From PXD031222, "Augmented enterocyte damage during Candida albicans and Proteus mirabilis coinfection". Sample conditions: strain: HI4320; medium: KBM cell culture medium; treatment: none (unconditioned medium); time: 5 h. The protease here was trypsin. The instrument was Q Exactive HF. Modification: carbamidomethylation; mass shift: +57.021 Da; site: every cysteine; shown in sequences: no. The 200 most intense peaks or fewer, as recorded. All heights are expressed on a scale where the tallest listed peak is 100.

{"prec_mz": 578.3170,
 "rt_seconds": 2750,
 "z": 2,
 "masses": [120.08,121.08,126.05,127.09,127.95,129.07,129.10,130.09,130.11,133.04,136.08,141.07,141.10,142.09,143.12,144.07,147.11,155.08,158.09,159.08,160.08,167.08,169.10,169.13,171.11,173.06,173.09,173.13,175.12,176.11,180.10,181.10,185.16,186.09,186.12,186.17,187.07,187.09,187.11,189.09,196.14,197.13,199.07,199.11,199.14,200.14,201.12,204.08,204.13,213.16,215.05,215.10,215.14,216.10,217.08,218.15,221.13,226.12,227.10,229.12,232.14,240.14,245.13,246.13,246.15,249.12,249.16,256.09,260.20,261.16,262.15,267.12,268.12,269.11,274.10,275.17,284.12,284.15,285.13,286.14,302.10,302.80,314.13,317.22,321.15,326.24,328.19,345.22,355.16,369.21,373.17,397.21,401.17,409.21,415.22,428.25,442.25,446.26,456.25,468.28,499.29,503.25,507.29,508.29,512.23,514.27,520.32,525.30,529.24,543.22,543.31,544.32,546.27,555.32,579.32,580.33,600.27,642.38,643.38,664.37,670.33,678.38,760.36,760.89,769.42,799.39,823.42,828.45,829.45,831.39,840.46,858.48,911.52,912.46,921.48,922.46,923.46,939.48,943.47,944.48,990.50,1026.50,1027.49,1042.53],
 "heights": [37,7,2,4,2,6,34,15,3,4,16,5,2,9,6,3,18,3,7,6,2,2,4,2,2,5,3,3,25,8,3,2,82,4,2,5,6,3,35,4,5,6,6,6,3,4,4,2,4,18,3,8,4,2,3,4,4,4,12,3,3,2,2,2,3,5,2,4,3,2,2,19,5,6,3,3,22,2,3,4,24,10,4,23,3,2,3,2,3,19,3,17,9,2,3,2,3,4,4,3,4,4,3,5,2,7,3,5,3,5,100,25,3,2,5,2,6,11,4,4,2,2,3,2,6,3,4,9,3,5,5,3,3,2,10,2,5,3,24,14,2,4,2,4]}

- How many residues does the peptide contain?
  It contains 11 residues.

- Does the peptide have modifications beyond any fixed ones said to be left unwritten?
  Yes, the peptide bears deamidation on N3.

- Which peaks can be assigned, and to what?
  y1	147.11
y2	260.20
y3	317.22
y4	446.26
y5	543.31
y6	642.38
y8	828.45
y9	943.47
y10	1042.53
b2	213.16
b3	328.19
y1-H2O	129.10
y1-NH3	130.09
y4-H2O	428.25
y5-H2O	525.30
a2	185.16
int(PEG)	284.12
int(GEV)	286.14
int(N(+0.98)GE)	302.10
int(PEGL)	397.21
int(VN(+0.98)GE)	401.17
y1-H2O isotope	130.11
a2 isotope	186.17
int(PEG) isotope	285.13
y5 isotope	544.32
y6 isotope	643.38
y8 isotope	829.45
y9 isotope	944.48

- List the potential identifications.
  IVN(+0.98)GEVPEGLK
Reliability: very strong, 99%
Other possibilities: none

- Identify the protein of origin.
  Chaperone protein ClpB (clpB, B4EUX6, Proteus mirabilis), residues 223 to 233.